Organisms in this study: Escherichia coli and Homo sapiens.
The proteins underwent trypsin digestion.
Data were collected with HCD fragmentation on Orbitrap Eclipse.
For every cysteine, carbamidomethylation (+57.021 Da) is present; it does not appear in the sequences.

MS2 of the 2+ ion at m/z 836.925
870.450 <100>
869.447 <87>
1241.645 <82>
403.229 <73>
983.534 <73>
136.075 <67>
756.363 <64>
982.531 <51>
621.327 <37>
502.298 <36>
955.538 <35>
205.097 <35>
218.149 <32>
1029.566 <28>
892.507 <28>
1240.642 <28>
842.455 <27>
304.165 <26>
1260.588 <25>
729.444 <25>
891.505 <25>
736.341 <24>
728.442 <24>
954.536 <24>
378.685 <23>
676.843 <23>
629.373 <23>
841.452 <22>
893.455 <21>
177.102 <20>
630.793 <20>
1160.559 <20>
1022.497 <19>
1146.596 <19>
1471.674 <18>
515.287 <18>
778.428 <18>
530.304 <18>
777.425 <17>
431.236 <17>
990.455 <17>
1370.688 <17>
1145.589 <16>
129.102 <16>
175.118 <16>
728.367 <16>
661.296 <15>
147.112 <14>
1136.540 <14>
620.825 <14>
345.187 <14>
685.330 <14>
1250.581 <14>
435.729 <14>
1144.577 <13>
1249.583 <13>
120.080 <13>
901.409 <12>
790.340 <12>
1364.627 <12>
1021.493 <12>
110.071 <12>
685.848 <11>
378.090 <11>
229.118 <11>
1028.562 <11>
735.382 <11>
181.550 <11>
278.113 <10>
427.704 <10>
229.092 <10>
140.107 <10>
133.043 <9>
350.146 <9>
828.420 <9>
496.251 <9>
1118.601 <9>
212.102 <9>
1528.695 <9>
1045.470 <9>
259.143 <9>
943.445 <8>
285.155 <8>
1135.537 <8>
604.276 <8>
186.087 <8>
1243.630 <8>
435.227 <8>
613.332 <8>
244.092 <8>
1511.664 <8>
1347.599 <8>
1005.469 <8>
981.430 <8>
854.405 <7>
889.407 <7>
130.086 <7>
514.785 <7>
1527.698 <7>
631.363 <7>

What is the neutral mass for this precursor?
The expression (m/z − 1.00728) × 2 evaluates to 1671.835 Da.

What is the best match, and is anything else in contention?
GFVEPDHYVVVGAQR [high, 99%]

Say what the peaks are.
110.071: imm(H), 120.080: imm(F), 136.075: imm(Y), 175.118: y1, 177.102: a2, 205.097: b2, 304.165: b3, 350.146: int. PDH, 431.236: y4, 514.785: y9++, 530.304: y5, 620.825: y11++, 629.373: y6, 728.442: y7, 828.420: precursor-NH3++, 891.505: y8, 892.507: y8 M+1, 1028.562: y9, 1240.642: y11
Probably mixed in: TSRPENAIIYNNNEDFQVGQAK/3 at m/z 836.74, with 147.112: y1, 218.149: y2, 345.187: b3, 403.229: y4, 502.298: y5, 685.330: b6, 756.363: b7, 777.425: y7, 869.447: b8, 982.531: b9, 1021.493: y9, 1135.537: y10, 1145.589: b10, 1249.583: y11